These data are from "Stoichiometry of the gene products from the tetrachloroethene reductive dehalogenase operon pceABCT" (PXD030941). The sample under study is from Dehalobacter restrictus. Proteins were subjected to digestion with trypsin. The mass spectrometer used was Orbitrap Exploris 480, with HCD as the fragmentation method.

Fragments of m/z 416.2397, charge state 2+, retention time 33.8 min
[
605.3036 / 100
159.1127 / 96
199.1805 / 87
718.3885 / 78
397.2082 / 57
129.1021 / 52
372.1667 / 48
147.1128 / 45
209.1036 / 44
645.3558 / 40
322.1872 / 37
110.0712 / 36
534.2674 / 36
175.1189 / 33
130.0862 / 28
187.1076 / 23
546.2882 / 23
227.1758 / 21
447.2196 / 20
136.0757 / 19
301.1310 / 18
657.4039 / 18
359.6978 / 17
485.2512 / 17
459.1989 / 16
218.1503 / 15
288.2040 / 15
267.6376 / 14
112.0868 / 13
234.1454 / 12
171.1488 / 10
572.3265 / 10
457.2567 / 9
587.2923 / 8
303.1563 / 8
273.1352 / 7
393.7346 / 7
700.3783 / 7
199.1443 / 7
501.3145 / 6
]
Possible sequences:
#1 ILAHYSK [0.99]
Mods: none | Monoisotopic mass: 830.4650 Da | Mass error: -0.2 ppm | Bonds covered: 6 of 6 | Protein match: DNA polymerase I (polA, A0A857DJX1) | Residues: 683-689 | Species: Dehalobacter restrictus | Neutral mass: 830.465 Da | Stretches of unproven order: none
Fragment ions:
110.07: imm H
129.10: y1-H2O
130.09: y1-NH3
136.08: imm Y
147.11: y1
199.18: a2
209.10: AH internal
227.18: b2
234.15: y2
267.64: y4++
273.14: HY-CO internal
301.13: HY internal
303.16: y5++
322.19: LAH internal
359.70: y6++
372.17: AHY internal
397.21: y3
459.20: AHYS internal
485.25: LAHY internal
534.27: y4
587.29: y5-H2O
605.30: y5
700.38: y6-H2O
718.39: y6